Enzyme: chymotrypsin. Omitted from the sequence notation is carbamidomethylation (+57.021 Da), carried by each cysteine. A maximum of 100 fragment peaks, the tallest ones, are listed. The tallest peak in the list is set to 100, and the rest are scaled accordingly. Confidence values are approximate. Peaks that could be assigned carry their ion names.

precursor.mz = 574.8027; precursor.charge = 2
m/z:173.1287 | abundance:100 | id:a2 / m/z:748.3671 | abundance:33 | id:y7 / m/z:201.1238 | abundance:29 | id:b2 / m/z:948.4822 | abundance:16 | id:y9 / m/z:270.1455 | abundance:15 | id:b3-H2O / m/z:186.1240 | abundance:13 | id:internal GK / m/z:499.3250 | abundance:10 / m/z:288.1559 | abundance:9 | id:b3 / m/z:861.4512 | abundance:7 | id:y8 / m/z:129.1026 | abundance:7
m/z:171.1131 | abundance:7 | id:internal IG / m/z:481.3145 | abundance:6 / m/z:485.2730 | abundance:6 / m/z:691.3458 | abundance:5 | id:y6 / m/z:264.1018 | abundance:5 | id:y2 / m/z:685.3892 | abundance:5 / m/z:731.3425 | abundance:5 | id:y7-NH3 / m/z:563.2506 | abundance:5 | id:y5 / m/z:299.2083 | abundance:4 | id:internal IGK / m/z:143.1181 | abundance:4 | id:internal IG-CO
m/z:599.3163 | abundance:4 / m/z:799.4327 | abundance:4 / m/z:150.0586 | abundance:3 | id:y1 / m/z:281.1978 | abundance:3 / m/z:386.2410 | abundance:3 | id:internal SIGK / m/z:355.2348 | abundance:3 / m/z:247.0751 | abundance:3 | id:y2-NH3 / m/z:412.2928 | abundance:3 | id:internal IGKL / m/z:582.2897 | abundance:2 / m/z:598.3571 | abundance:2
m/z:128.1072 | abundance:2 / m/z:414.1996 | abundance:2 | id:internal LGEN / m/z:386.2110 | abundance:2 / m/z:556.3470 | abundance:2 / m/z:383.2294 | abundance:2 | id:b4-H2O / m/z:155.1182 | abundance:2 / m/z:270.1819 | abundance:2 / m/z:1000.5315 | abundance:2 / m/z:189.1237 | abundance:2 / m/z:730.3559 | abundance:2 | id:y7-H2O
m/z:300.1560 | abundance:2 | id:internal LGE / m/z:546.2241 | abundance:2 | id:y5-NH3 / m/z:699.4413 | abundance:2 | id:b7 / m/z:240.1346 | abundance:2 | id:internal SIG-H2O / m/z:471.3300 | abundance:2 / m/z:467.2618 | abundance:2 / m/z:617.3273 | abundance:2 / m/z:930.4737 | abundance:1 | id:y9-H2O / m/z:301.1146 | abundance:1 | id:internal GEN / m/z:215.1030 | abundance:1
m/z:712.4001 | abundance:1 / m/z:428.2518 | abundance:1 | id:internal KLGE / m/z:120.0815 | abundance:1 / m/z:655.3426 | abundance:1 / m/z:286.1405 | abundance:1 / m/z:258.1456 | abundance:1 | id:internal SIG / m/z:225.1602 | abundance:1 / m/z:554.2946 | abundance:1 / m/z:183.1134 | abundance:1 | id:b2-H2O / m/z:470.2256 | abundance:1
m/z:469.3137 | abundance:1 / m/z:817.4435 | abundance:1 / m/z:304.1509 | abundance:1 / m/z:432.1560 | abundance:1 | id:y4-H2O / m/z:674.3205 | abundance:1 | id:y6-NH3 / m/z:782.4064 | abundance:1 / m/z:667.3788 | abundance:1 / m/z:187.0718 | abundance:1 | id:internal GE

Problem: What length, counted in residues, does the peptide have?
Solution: 11 amino acid residues.

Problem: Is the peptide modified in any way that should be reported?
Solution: No modification to report.

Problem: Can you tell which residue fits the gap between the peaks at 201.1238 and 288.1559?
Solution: The residue matching the gap of 87.0321 is serine (S), residue mass 87.0320.

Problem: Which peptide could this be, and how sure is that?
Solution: SLSIGKLGENM
Probability correct: 99%
Competing matches: none found

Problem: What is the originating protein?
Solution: Elongation factor Ts, mitochondrial (tsfm-1, Q20819), residues 164 to 174.